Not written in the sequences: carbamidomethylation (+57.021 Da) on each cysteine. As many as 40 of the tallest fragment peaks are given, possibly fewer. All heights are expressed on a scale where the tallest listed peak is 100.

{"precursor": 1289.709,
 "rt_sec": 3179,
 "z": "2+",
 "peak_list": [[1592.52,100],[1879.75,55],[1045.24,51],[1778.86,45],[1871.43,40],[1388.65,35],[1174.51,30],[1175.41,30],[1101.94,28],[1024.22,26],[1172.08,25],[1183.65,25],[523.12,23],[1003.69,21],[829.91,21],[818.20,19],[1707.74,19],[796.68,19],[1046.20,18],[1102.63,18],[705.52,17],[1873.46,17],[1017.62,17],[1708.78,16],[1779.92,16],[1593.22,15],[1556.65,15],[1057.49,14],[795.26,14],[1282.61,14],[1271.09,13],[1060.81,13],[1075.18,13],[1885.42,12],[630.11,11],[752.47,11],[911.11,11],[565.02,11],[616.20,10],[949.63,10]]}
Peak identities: 818.20 -> y8; 1075.18 -> y10; 1174.51 -> y11; 1388.65 -> y13; 1592.52 -> y15; 796.68 -> y15^2; 1707.74 -> y16; 1778.86 -> y17; 1879.75 -> y18; 1045.24 -> y20^2; 1101.94 -> y21^2; 1183.65 -> y22^2; 1057.49 -> y10-18; 1708.78 -> y16+i; 1779.92 -> y17+i
Call: LVYLPLTADGFVDVEKSAEVITAK (confidence 99%)
PTMs: none
Formula: C119H192N26O37
Matched intensity: 53%
Backbone bonds with an ion: 11 of 23
Protein: cysteine desulfurase (C8U37_1128, A0A2T5IIS8)
Residues: 140-163
Protein's organism: Trichococcus patagoniensis
Order not fixed by the main ion series: L1-V2, P5-L6, G10-F11, V12-D13, E15-K16, S17-K24

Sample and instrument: The sample comes from Trichococcus patagoniensis. Conditions of this sample: strain: DSM 18806T; material: cells; treatment: growth at 30 °C; extract: French press lysate, in-gel tryptic digest; fraction: gel slice b. Protease for the digest: trypsin. Data were collected with CID fragmentation on LTQ Orbitrap. Low-resolution MS/MS; allow 0.5 m/z on fragment masses.